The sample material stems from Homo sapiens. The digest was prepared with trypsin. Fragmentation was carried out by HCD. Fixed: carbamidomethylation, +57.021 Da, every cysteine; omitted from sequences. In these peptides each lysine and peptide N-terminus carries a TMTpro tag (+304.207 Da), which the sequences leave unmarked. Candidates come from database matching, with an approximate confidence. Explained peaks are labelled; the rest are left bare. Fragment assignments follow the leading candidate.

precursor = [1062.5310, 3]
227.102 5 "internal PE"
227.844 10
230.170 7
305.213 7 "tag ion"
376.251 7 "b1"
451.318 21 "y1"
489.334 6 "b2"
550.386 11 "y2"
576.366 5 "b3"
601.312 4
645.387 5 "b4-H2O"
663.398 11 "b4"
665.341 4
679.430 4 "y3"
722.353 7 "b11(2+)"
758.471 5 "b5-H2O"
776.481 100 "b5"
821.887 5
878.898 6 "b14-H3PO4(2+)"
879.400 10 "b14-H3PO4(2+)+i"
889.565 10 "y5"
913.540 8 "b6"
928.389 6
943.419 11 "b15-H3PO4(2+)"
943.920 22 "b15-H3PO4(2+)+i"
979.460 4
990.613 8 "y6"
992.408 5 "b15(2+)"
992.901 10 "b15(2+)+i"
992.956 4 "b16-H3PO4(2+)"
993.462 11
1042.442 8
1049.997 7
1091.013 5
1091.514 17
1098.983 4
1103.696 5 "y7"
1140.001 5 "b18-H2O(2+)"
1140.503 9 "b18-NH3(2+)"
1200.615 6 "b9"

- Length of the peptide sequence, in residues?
  It contains 23 residues.

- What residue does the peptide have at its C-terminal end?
  K = lysine.

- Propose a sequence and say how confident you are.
  1. ALSSLHGDDQDS[+79.9663]EDEVLTIPEVK, 99%

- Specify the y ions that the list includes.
  y1, y2, y3, y5, y6 and y7.

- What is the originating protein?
  Cation-independent mannose-6-phosphate receptor (IGF2R, P11717), residues 2398 to 2420.